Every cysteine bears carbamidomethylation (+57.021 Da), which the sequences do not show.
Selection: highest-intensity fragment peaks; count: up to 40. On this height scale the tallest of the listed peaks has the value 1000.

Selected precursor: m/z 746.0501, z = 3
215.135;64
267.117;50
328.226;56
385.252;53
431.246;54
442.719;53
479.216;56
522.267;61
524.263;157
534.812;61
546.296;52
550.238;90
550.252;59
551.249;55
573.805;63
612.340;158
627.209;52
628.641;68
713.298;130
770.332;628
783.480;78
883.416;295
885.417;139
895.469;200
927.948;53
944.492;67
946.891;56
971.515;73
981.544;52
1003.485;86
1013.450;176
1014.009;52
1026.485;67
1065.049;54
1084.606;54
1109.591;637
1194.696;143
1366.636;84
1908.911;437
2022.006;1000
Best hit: TILGDRPVQEIMLGYSDSNK (90%)
PTMs: none; Molecular formula: C96H158N26O33S; Mass error: +3.5 ppm; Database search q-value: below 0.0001
Fragment annotation:
  215.135 b2
  267.117 y5-NH3++
  328.226 b3
  385.252 b4
  546.296 b10-H2O++
  550.252 y5
  713.298 y6
  770.332 y7
  883.416 y8
  1109.591 b10
  1366.636 y12-H2O
  1908.911 y17
  2022.006 y18

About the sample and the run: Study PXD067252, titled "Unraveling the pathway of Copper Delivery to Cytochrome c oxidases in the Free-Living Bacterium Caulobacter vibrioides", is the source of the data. Sample species: Caulobacter vibrioides NA1000. Recorded for this sample: strain: NA1000; material: whole cells. Proteolysis was carried out with trypsin. Spectrometer: timsTOF Pro.